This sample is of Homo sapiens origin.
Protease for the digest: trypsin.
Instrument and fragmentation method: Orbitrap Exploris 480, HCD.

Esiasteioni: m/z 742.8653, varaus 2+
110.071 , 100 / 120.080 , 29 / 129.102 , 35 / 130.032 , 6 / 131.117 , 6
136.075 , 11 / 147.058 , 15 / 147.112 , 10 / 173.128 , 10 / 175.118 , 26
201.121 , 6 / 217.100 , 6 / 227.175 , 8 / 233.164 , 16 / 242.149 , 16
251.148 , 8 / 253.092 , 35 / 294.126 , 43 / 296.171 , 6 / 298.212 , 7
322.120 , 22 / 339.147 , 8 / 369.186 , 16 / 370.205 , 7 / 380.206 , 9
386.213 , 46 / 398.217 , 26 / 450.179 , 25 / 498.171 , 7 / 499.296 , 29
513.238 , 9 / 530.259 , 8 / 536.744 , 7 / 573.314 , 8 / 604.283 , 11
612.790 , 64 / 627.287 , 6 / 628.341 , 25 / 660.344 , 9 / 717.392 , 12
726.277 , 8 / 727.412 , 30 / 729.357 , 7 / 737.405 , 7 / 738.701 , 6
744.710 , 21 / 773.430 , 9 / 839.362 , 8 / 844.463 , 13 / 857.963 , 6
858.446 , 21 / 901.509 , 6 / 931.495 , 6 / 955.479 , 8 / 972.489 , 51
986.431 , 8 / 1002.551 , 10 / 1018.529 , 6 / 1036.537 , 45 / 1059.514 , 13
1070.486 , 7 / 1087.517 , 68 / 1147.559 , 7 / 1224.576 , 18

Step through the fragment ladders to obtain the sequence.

The neutral mass is 1483.716 Da for the 2+ precursor at m/z 742.8653.

With water plus a proton (19.018) as the starting point, the y ladder from the C-terminus reads:
y1 175.118: +156.100 = R
y3 386.213: +211.095 = a gap that could be N + P
y4 499.296: +113.083 = L/I
y5 628.341: +129.045 = E
y6 727.412: +99.071 = V
y7 858.446: +131.034 = M
y8 972.489: +114.043 = N
y9 1087.517: +115.028 = D
y10 1224.576: +137.059 = H
Beyond the last y ion, up to the whole peptide (MH+): 260.15 = a gap that could be F + L/I

b ladder, starting at 1.007 for a proton, read from the N-terminus:
b(n) 398.217: +397.210 = an unread stretch
b(n) 627.287: +229.070 = a gap that could be D + N
b(n) 986.431: +359.144 = an unread stretch

That gives [260.15 Da]HDNMVEL[211.095 Da]R; these steps do not settle the rest. Each L may be isoleucine.

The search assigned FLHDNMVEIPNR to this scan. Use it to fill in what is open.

260.15: FL, 260.152 by calculation
211.095: PN, 211.096 by calculation
Peptide mass: 1483.724 Da (calculated).

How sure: confident, 99%
Peak labels: {"imm H": 110.071, "imm F": 120.080, "y1": 175.118, "a2": 233.164, "int(LH)": 251.148, "int(HD)": 253.092, "y3-17": 369.186, "b3-18": 380.206, "y3": 386.213, "b3": 398.217, "int(HDNM)": 498.171, "y4": 499.296, "y10-17^2": 604.283, "y10^2": 612.790, "b5": 627.287, "y5": 628.341, "y6": 727.412, "y7": 858.446, "y8": 972.489, "b8": 986.431, "y9-17": 1070.486, "y9": 1087.517, "y10": 1224.576}